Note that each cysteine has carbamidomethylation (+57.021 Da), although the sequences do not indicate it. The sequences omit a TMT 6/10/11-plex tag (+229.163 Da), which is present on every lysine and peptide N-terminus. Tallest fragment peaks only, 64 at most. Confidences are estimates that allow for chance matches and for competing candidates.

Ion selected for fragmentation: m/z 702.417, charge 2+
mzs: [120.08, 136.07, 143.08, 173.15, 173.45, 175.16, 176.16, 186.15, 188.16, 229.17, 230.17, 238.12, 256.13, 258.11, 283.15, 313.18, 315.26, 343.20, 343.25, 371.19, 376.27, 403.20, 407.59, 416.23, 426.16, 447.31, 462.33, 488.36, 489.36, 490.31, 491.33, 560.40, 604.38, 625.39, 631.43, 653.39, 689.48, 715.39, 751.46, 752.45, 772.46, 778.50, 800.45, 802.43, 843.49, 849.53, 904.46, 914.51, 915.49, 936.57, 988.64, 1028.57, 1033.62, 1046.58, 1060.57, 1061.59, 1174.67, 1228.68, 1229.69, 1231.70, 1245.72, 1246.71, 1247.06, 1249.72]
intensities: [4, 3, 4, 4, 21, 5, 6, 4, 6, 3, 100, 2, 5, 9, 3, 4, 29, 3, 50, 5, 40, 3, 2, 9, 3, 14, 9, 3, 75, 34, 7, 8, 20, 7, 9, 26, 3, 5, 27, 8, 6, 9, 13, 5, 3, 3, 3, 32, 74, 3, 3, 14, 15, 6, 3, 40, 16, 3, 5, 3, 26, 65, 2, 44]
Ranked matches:
- LFYFDLK [very strong, 99%]
Formula: C65[13C]8H108N10[15N]2O15 | Monoisotopic mass: 1402.8266 Da | Bonds covered: 6 of 6 | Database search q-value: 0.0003
Annotated peaks:
376.27	y1
489.36	y2
604.38	y3
751.46	y4
914.51	y5
1061.59	y6
343.25	b1
490.31	b2
653.39	b3
800.45	b4
915.49	b5
1028.57	b6
315.26	a1
462.33	a2
625.39	a3
772.46	a4
426.16	YFD internal
120.08	imm. F
136.07	imm. Y
230.17	tag ion

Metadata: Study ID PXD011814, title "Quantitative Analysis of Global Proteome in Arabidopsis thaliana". Species sampled: Arabidopsis thaliana. Sample details: material: seedling. The digestion used trypsin. For these measurements the instrument was Q Exactive and fragmentation was done by HCD.